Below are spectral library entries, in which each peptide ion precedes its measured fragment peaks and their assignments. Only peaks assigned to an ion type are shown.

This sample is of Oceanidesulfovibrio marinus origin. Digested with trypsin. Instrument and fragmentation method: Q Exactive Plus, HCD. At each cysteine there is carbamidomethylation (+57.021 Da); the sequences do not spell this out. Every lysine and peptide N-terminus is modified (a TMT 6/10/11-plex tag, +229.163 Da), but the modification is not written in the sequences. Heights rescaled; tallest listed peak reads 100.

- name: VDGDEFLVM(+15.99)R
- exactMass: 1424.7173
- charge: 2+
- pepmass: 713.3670
|m/z|INTENSITY|annotation|
|---|---|---|
|120.081|2|immonium F|
|158.092|1|y1-NH3|
|175.119|5|y1|
|230.170|4|cleaved tag|
|301.243|2|a1|
|305.126|1|y2-NH3|
|329.238|3|b1|
|444.265|7|b2|
|616.312|5|b4|
|617.377|2|y5-CH4SO|
|681.366|100|y5|
|704.362|1|p-H2O^2|
|745.359|3|b5|
|746.418|4|y6-CH4SO|
|810.417|1|y6|
|864.426|1|a6|
|892.427|4|b6|
|918.467|4|y8-CH4SO|
|1005.508|4|b7|
|1033.494|2|y9-CH4SO|
|1076.583|2|a8|
|1104.574|2|b8|
Assignment confidence: 0.99

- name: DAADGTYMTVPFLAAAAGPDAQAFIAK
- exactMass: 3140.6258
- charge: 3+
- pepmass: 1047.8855
|m/z|INTENSITY|annotation|
|---|---|---|
|104.053|6|immonium M|
|136.076|15|immonium Y|
|213.087|5|int(PD)|
|217.133|21|int(PF-CO)|
|230.170|8|cleaved tag|
|245.128|51|int(PF)|
|270.108|5|int(GPD)|
|284.124|6|int(PDA)|
|341.145|6|int(AGPD)|
|358.212|58|int(PFL)|
|376.275|37|y1|
|412.182|11|int(PDAQ)|
|429.249|51|int(PFLA)|
|447.312|59|y2|
|483.219|8|int(PDAQA)|
|487.271|6|b3|
|500.286|34|int(PFLAA)|
|560.396|34|y3|
|571.323|21|int(PFLAAA)|
|595.342|14|y9^2|
|602.297|24|b4|
|623.854|5|y10^2|
|630.288|7|int(PDAQAF)|
|707.465|34|y4|
|742.356|6|b6-H2O|
|760.367|22|b6|
|778.502|28|y5|
|906.561|14|y6|
|923.431|24|b7|
|977.597|14|y7|
|1054.471|20|b8|
|1137.509|30|b9-H2O|
|1155.519|25|b9|
|1189.678|68|y9|
|1226.593|5|a10|
|1236.577|43|b10-H2O|
|1246.699|76|y10|
|1254.587|100|b10|
|1317.736|28|y11|
|1388.773|13|y12|
|1459.808|7|y13|
|1498.713|4|b12|
Assignment confidence: 0.99

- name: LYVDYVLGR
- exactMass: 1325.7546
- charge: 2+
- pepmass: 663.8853
|m/z|INTENSITY|annotation|
|---|---|---|
|136.076|78|immonium Y|
|158.092|10|y1-NH3|
|175.119|41|y1|
|215.113|10|y2-NH3|
|230.170|100|cleaved tag|
|232.140|27|y2|
|315.259|30|a1|
|343.254|84|b1|
|506.318|12|b2|
|607.356|46|y5|
|720.413|37|b4|
|883.474|13|b5|
|982.544|10|b6|
|984.515|12|y8|
Assignment confidence: 0.99